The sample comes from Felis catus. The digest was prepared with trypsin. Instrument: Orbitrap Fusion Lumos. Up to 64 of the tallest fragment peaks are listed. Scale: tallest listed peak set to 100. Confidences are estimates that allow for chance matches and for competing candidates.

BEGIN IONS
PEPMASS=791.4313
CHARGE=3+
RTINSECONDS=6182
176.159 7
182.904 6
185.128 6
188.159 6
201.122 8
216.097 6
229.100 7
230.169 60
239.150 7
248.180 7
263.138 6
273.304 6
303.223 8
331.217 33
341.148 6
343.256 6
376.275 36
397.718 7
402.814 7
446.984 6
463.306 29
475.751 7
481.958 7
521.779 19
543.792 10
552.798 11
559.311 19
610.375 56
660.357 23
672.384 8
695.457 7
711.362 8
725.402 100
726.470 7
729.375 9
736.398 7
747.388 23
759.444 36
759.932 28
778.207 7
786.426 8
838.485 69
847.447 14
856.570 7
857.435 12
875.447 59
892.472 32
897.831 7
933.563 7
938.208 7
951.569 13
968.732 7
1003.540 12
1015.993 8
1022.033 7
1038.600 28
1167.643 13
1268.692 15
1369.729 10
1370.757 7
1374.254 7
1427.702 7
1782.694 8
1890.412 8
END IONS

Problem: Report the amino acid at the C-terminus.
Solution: Residue: lysine (K).

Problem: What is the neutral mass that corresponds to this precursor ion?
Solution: 2371.272 Da = 3 × (m/z − 1.00728).

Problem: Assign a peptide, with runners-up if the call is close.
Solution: TPMTSQK[+229.1629]TTESLIDFSK[+229.1629] (prob. 99%)

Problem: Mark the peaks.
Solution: 376.275 = y1 | 463.306 = y2 | 610.375 = y3 | 725.402 = y4 | 838.485 = y5 | 951.569 = y6 | 1038.600 = y7 | 1167.643 = y8 | 1268.692 = y9 | 1369.729 = y10 | 1003.540 = b7 | 552.798 = b8^2+ | 711.362 = b11^2+ | 933.563 = y6-H2O | 543.792 = b8-H2O^2+ | 201.122 = internal SL | 216.097 = internal SQ | 229.100 = internal PM | 230.169 = intact tag

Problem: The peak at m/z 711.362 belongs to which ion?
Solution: Peak m/z 711.362 -> b11^2+: the first 11 residues (TPMTSQKTTES), charge 2+.

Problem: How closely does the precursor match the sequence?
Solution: Calculation gives m/z 791.4310, hence an error of +0.4 ppm.

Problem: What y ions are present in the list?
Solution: y1, y2, y3, y4, y5, y6, y7, y8, y9 and y10.

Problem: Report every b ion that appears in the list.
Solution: b7, b8 and b11.